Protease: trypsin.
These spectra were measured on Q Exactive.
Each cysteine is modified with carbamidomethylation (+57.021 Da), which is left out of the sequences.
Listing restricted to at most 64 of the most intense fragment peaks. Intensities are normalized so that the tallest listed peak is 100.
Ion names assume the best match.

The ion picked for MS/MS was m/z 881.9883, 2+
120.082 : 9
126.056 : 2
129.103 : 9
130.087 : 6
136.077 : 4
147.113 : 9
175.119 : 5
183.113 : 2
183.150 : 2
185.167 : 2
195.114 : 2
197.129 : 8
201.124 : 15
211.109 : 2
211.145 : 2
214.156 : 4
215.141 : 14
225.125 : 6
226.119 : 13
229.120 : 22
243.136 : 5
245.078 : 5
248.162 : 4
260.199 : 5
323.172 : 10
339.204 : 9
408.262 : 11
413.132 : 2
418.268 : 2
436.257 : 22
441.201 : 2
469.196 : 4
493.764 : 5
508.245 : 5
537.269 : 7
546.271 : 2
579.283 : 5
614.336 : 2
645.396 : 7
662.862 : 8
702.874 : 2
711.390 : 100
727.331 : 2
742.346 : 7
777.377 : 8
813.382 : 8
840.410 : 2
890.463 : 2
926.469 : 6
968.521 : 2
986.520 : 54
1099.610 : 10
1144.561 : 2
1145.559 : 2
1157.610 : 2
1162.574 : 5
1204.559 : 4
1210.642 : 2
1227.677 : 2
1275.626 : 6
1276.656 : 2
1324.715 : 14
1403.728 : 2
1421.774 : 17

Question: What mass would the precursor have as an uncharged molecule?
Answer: Applying (m/z − 1.00728) × 2 yields 1761.962 Da.

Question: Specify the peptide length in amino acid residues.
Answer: Residues: 16.

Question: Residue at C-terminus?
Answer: Residue: lysine (K).

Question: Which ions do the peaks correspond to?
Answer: 711.39 y13 2+, 986.52 y9, 229.12 b2, 436.26 int IPPQ, 1421.77 y13, 201.12 a2, 1324.72 y12, 226.12 int PQ, 323.17 int PPQ, 1099.61 y10, 147.11 y1, 339.20 int PQI, 129.10 y1-H2O, 662.86 y12 2+, 645.40 y6, 130.09 y1-NH3, 260.20 y2, 245.08 int ED, 493.76 y9 2+, 211.11 b2-H2O, 183.15 int IP-CO, 1210.64 y11-NH3, 1227.68 y11, 702.87 y13-NH3 2+, 614.34 y11 2+, 418.27 y4, 211.15 int IP, 195.11 int PP

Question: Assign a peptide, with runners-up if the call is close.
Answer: EVIPPQIPEDLNSAIK
Estimated probability: 0.99

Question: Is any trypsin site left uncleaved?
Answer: Zero missed sites.

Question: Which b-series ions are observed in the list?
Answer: b2.

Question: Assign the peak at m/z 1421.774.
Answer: Peak m/z 1421.774 -> y13: the last 13 residues (PPQIPEDLNSAIK), charge 1+.